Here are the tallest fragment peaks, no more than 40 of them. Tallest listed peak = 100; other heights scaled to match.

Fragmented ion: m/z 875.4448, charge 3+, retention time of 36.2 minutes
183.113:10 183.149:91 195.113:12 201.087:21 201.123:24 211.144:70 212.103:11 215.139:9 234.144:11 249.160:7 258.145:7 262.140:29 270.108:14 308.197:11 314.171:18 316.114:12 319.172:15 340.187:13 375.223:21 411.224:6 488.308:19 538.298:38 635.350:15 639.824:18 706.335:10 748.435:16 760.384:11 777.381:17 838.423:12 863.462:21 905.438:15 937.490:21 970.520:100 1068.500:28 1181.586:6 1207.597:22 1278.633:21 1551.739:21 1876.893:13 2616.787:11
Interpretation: M(+15.99)LGVHGQVVGTEEGMIPLEAENGIK
Confidence in the match: 60%
Lower-ranked matches: nothing close
Observed mass: 2623.313 Da
Assigned peaks:
183.113 10 unassigned
183.149 91 unassigned
195.113 12 unassigned
201.087 21 unassigned
201.123 24 unassigned
211.144 70 unassigned
212.103 11 unassigned
215.139 9 unassigned
234.144 11 unassigned
249.160 7 unassigned
258.145 7 unassigned
262.140 29 unassigned
270.108 14 unassigned
308.197 11 unassigned
314.171 18 unassigned
316.114 12 unassigned
319.172 15 unassigned
340.187 13 unassigned
375.223 21 unassigned
411.224 6 unassigned
488.308 19 unassigned
538.298 38 unassigned
635.350 15 unassigned
639.824 18 unassigned
706.335 10 unassigned
748.435 16 unassigned
760.384 11 y7
777.381 17 unassigned
838.423 12 b8
863.462 21 unassigned
905.438 15 unassigned
937.490 21 b9
970.520 100 y9
1068.500 28 unassigned
1181.586 6 unassigned
1207.597 22 b12-NH3
1278.633 21 unassigned
1551.739 21 unassigned
1876.893 13 unassigned
2616.787 11 unassigned

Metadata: Organism: Roseburia intestinalis L1-82. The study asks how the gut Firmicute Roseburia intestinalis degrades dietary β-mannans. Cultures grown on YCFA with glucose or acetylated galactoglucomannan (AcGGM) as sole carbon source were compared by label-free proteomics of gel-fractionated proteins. Conditions of this sample: strain: L1-82; genome: PRJNA30005; medium: YCFA with 0.5% acetylated galactoglucomannan; time: mid-exponential phase. Digest: trypsin. The fragmentation method was HCD, and the measurements were made on Q Exactive.